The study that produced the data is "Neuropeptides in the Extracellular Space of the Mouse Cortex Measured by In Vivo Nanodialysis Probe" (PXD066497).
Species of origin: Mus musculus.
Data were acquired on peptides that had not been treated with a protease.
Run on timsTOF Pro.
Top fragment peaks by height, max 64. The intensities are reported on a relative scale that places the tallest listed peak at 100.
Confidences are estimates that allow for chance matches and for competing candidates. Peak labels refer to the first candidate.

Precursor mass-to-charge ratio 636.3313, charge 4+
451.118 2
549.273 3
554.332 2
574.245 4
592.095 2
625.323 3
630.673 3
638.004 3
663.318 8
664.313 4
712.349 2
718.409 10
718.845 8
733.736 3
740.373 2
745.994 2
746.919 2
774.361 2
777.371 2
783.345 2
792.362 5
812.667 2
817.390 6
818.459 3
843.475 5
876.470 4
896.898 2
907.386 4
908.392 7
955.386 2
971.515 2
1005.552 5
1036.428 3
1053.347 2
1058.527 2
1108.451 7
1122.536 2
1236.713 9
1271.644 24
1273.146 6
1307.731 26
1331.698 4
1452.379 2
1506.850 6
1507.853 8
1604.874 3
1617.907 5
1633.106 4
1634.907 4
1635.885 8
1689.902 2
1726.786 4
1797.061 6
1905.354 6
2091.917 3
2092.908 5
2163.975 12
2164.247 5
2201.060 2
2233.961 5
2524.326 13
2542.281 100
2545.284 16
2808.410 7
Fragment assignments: {"y9++": 554.332, "y10 +E": 1236.713, "y11 +A": 1307.731, "y12++ +K": 718.409, "y13 +A": 1506.850, "y14 +E": 1635.885, "y14++": 818.459, "b5": 549.273, "b6 +N": 663.318, "b7 +E": 792.362, "b8 +D": 907.386, "b9 +E": 1036.428, "y14-H2O": 1617.907, "b7-H2O": 774.361, "precursor++": 1271.644, "precursor": 2542.281, "y13 isotope": 1507.853}
Suggested sequence: FRSSANEDEAKAETIRSLRKSF (probable)
Modified residues: none; Explained intensity: 53%; Bond coverage: 9 of 21; Protein match: Synapsin-2 (Syn2, Q64332); Protein's organism: Mus musculus; Residues the ladder does not order: F1-A5, T14-F22